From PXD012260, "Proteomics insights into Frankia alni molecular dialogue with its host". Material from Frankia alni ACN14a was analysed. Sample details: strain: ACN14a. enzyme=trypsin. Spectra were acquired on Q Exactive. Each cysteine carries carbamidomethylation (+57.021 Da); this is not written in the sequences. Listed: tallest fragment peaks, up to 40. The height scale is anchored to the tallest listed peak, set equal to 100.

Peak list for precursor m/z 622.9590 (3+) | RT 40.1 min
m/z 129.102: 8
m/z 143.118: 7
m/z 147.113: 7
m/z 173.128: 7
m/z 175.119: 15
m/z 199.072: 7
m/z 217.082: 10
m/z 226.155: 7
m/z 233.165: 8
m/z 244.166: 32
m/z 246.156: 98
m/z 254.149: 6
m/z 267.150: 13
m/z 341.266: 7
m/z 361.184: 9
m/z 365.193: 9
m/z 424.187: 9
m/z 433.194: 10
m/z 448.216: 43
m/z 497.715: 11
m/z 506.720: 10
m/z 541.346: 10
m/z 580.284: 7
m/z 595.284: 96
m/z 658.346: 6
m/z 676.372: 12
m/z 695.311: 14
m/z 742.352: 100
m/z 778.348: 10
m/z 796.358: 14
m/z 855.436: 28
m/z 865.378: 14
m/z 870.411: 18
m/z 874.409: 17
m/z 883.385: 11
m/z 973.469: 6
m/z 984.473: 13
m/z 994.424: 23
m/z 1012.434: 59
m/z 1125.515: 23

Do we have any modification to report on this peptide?
Negative.

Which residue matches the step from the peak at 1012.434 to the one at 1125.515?
The difference is 113.081, which corresponds to leucine or isoleucine (L/I), residue mass 113.084.

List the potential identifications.
VGAHSQDTSELFFSDAR 0.99

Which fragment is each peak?
129.102 = a2, 175.119 = y1, 199.072 = int(DT-H2O), 217.082 = int(DT), 246.156 = y2, 361.184 = y3, 365.193 = b4, 433.194 = b9-H2O²⁺, 448.216 = y4, 497.715 = b10-H2O²⁺, 506.720 = b10²⁺, 580.284 = b6, 595.284 = y5, 695.311 = b7, 742.352 = y6, 778.348 = b8-H2O, 796.358 = b8, 855.436 = y7, 865.378 = b9-H2O, 883.385 = b9, 984.473 = y8, 994.424 = b10-H2O, 1012.434 = b10, 1125.515 = b11

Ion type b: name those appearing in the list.
b4, b6, b7, b8, b9, b10 and b11.

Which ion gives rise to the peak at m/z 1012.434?
The peak at m/z 1012.434 comes from b10, that is, the first 10 residues (VGAHSQDTSE), charge 1+.